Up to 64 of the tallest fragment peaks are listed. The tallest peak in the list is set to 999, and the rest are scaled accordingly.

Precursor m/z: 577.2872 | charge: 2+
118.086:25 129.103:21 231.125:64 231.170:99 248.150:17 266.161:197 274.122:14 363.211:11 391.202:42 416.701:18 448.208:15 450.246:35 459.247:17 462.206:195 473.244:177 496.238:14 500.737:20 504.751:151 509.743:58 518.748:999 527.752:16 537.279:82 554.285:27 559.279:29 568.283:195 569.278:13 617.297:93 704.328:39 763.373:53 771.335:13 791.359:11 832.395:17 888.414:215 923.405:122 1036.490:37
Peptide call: KHPSSPEC[+57.0215]LV [0.99]
Mods: carbamidomethylation on C8
Matched intensity: 81%
Bonds covered: 7 of 9
Measured neutral mass: 1152.560 Da
Explained peaks: 118.086: y1, 231.170: y2, 391.202: y3, 617.297: y5, 704.328: y6, 791.359: y7, 888.414: y8, 266.161: b2, 363.211: b3, 450.246: b4, 537.279: b5, 763.373: b7, 923.405: b8, 462.206: b8^2, 1036.490: b9, 518.748: b9^2, 248.150: b2-H2O, 509.743: b9-H2O^2, 568.283: precursor-H2O^2, 274.122: internal C[+57.0215]L

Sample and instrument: Sample details: run type: standard. Fragmentation technique: HCD. Sample: chemically synthesised peptides.